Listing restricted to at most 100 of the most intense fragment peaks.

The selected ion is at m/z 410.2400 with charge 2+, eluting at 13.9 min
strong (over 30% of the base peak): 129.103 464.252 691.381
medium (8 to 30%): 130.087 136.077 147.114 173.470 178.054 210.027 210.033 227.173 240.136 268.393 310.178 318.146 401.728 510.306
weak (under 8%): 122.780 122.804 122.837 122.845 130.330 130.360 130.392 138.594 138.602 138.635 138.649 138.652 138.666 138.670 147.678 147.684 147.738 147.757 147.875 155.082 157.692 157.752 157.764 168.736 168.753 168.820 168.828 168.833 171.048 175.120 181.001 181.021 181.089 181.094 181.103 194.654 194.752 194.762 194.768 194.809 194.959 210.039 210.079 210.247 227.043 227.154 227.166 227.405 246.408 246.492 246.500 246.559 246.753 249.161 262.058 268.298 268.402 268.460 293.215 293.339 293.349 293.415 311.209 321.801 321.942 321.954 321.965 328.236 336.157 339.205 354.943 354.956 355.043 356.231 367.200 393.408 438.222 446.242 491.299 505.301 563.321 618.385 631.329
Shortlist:
1. KGAVPGYK | 0.99
PTMs: none; Formula: C38H62N10O10; Calculated monoisotopic mass: 818.4650 Da; Precursor error: +0.5 ppm; Share of listed intensity explained: 42%; Bond coverage: 6 of 7; Protein: Large ribosomal subunit protein uL3 (rplC, A0A2C9CKH7); Residues: 190-197; Organism: Kuenenia stuttgartiensis; Measured neutral mass: 818.465 Da; Termini: one end was not made by the enzyme
Peaks accounted for:
- 129.103: y1-H2O+
- 130.087: y1-NH3+
- 136.077: imm(Y)
- 147.114: y1+
- 240.136: b3-NH3+
- 310.178: y2+
- 318.146: PGY internal
- 328.236: a4+
- 339.205: b4-NH3+
- 356.231: b4+
- 367.200: y3+
- 401.728: parent-NH3++
- 446.242: y4-H2O+
- 464.252: y4+
- 510.306: b6+
- 563.321: y5+
- 691.381: y7+

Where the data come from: This sample is of Candidatus Kuenenia stuttgartensis origin. Sample details: run type: fraction series; strain: CSTR1; material: cell extract; extract: size exclusion fraction F4 (0.5 mL); fraction: F4. Protease: trypsin. Mass spectrometer: Orbitrap Fusion. Fragmentation method: HCD.